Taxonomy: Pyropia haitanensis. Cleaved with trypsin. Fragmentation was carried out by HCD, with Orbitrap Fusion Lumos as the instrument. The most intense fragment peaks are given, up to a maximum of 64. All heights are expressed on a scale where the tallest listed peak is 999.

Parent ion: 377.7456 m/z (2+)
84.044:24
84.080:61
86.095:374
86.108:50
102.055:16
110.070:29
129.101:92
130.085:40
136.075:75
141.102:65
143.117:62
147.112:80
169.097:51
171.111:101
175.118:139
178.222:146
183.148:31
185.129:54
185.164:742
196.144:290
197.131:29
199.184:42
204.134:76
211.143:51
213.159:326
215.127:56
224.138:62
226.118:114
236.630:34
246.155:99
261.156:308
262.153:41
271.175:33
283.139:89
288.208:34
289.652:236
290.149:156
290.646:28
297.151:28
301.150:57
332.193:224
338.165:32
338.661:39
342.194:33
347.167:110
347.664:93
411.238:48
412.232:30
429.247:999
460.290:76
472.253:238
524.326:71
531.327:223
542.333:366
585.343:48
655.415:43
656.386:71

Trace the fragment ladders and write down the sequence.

The uncharged mass of the precursor at m/z 377.7456 (2+) is 753.477 Da.

y ions: C-terminus first, starting mass water plus a proton (19.018):
y1 147.112: +128.094 = K
y2 204.134: +57.022 = G
y3 261.156: +57.022 = G
y4 332.193: +71.037 = A
y5 429.247: +97.054 = P
y6 542.333: +113.086 = L/I
y7 655.415: +113.082 = L/I
How far from the last y ion to MH+? 99.07 = V

Match: VIIPAGGK, calculated mass 753.475 Da. Caveat: nothing in these steps tells L from I.

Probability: 99%
Peaks accounted for:
- 84.080: imm K-NH3
- 86.095: imm L/I
- 129.101: y1-H2O
- 130.085: y1-NH3
- 141.102: internal-PA-CO
- 147.112: y1
- 169.097: internal-PA
- 183.148: internal-IP-CO
- 185.164: a2
- 204.134: y2
- 211.143: internal-IP
- 213.159: b2
- 215.127: y5 2+
- 226.118: internal-PAG
- 261.156: y3
- 283.139: internal-PAGG
- 332.193: y4
- 429.247: y5
- 542.333: y6
- 655.415: y7